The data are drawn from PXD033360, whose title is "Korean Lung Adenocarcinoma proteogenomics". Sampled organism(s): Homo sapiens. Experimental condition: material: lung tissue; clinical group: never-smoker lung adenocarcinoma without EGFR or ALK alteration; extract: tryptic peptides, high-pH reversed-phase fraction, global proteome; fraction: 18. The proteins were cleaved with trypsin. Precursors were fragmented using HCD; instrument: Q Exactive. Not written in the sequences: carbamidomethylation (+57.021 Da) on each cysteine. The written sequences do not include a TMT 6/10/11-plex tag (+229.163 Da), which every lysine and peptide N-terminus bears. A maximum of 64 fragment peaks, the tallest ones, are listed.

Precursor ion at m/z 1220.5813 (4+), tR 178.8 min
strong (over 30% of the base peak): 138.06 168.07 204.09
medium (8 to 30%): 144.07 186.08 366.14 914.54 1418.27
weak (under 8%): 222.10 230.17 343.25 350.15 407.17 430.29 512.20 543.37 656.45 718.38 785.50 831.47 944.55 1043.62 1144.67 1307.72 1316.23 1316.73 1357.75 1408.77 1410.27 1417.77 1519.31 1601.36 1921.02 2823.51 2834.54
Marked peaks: HexNAc = 204.09, HexNAc fragment = 138.06, HexNAc-2H2O = 168.07, HexNAc-H2O = 186.08, Y1 2+ iso1 = 1418.27, HexHexNAc = 366.14, b6 = 914.54, HexNAc fragment = 144.07, b5 = 785.50, Y1 2+ = 1417.77, Y0 2+ iso1 = 1316.73, b4 = 656.45, b3 = 543.37, y7 = 831.47, y8 = 944.55, cleaved tag = 230.17, Y0 2+ = 1316.23, b1 = 343.25, b2 = 430.29, y6 = 718.38, Y2 2+ = 1519.31, HexHexNAcFuc = 512.20, Y1 = 2834.54, y9 = 1043.62, y10 = 1144.67
Peptide call: LSLLEEPGNGTFTVILNQLTSR with an N-glycan of about 2247 Da, composition not settled, taking the precursor as the M+1 isotope peak (0.90)
Measured neutral mass: 4878.296 Da